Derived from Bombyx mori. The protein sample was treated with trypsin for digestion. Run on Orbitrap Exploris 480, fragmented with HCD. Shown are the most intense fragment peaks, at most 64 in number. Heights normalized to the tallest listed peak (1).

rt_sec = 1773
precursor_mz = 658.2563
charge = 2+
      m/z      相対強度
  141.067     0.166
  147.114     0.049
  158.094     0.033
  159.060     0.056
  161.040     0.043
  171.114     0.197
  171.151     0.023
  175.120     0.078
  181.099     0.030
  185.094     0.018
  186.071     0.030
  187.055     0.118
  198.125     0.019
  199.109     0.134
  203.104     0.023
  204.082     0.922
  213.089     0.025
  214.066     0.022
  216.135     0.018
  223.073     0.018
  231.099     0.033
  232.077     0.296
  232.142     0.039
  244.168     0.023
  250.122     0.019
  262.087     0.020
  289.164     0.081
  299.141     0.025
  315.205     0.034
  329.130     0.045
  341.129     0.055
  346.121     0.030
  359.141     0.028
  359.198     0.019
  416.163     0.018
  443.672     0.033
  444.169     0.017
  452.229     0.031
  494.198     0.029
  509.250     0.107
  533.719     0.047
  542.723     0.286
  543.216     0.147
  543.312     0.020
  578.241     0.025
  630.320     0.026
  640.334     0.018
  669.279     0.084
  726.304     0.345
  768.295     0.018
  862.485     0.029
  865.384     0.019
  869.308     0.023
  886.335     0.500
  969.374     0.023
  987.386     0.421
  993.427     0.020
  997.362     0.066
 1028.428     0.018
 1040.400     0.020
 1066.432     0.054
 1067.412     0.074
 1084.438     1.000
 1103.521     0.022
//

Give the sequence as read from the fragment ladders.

A precursor at m/z 658.2563 with charge 2+ means a neutral mass of 1314.498 Da.

The y ladder begins at 19.018 (water plus a proton) and is read from the C-terminus:
y1 175.120: +156.102 = R
y2 232.142: +57.022 = G
y3 289.164: +57.022 = G
y4 452.229: +163.065 = Y
y5 509.250: +57.021 = G
y6 669.279: +160.029 = C(+57.02)
y7 726.304: +57.025 = G
y8 886.335: +160.031 = C(+57.02)
y9 987.386: +101.051 = T
y10 1084.438: +97.052 = P
Delta mass, final y ion to intact peptide (MH+): 231.07 = a gap, perhaps A + C(+57.02)

Reading the b ions from the N-terminus, with a proton (1.007) as the start:
b2 232.077: +231.070 = a gap, perhaps A + C(+57.02)
b3 329.130: +97.053 = P

What the steps support is <gap 231.070>PTC[+57.0215]GC[+57.0215]GYGGR; they leave the rest open.

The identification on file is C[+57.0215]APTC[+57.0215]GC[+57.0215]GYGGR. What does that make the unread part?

231.070 Da is C[+57.0215]A, whose residues add up to 231.068.
Its calculated mass is 1314.490 Da, and the precursor gives 1314.498.

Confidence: 99%
Fragment ions:
ion	m/z
y1-NH3	158.094
int(PT-CO)	171.114
y1	175.120
int(PT-H2O)	181.099
int(PT)	199.109
a2	204.082
b2-H2O	214.066
b2	232.077
y2	232.142
int(TC[+57.0215])	262.087
y3	289.164
b3	329.130
int(PTC[+57.0215]-H2O)	341.129
int(PTC[+57.0215])	359.141
int(PTC[+57.0215]G)	416.163
y8++	443.672
y4	452.229
y9++	494.198
y5	509.250
y10-H2O++	533.719
y10++	542.723
y11++	578.241
y6	669.279
y7	726.304
y8-NH3	869.308
y8	886.335
y9-H2O	969.374
y9	987.386
y10-H2O	1066.432
y10-NH3	1067.412
y10	1084.438